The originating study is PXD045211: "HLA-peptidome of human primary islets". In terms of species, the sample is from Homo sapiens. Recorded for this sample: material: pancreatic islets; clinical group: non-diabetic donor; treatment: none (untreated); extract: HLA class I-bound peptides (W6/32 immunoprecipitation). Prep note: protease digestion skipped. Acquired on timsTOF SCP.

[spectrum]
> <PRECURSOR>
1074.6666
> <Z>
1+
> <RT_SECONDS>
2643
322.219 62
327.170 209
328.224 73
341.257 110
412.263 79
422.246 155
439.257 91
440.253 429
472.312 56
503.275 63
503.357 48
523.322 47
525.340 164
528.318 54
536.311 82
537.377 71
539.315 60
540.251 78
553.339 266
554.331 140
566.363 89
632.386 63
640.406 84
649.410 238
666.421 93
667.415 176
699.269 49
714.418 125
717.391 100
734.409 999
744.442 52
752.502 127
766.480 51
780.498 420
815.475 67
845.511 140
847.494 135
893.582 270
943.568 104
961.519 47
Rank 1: KVLPQTILY, 99%
Mods: none | Formula: C52H87N11O13 | Intensity explained: 61% | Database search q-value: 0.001 | Organism: Homo sapiens
Fragment assignments: 734.409 [y6], 440.253 [internal LPQT], 780.498 [b7], 893.582 [b8], 553.339 [internal PQTIL], 649.410 [b6-H2O], 327.170 [internal PQT], 667.415 [b6], 847.494 [y7], 752.502 [a7], 341.257 [b3], 566.363 [b5], 328.224 [internal TIL]